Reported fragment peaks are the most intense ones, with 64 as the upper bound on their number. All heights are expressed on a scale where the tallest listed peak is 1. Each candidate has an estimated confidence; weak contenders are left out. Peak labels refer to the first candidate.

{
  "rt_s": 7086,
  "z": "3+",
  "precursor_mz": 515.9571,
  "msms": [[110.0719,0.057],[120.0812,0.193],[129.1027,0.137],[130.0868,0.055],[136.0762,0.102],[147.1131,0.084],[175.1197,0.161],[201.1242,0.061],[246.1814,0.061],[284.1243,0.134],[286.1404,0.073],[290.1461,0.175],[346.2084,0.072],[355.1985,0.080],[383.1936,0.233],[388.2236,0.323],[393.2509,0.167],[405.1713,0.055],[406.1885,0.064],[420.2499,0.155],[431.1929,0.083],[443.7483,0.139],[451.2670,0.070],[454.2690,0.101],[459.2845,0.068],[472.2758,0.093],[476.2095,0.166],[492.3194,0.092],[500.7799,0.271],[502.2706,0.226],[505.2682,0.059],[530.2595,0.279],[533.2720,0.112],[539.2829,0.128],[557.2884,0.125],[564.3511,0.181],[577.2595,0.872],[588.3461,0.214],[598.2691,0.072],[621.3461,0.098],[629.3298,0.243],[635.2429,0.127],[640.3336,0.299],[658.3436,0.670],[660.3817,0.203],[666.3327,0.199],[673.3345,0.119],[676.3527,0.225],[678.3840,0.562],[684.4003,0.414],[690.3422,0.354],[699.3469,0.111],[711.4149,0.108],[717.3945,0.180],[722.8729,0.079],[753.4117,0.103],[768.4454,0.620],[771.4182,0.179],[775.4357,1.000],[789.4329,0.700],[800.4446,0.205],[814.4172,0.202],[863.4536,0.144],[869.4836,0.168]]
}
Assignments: imm(F) = 120.0812, y1-H2O = 129.1027, y1-NH3 = 130.0868, y1 = 147.1131, y2 = 246.1814, internal PGE = 284.1243, internal GEV = 286.1404, internal PGEV = 383.1936, y7^2+ = 388.2236, y3 = 393.2509, internal IKET = 472.2758, y4 = 492.3194, internal PGEVF = 530.2595, b5-H2O = 539.2829, b5 = 557.2884, internal PGEVFV = 629.3298, b6-H2O = 640.3336, b6 = 658.3436, y6 = 678.3840, b7-H2O = 753.4117, y7 = 775.4357
Assignment: DAIKETLPGEVFVK (prob. 99%)
Modifications: none
Monoisotopic mass: 1544.8450 Da
Cleavages seen: 8 of 13
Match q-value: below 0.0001
From protein: La domain protein (BN1205_015960, B9Q5F3)
Protein's organism: Toxoplasma gondii
Neutral mass: 1544.849 Da
Order not fixed by the main ion series: D1-E5, G9-E10

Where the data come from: Organisms in this study: Homo sapiens and Toxoplasma gondii RH. Experimental condition: strain: RH AP2XII-1 mAID / AP2XI-2 mAID; material: infected human foreskin fibroblast cells; genotype: AP2XII-1 and AP2XI-2 conditional double knockdown (auxin-inducible degron); treatment: indole-3-acetic acid (AP2 depletion); time: 48 h; medium: DMEM with 10% fetal bovine serum. Digestion was done with trypsin. Acquisition was done on Q Exactive HF.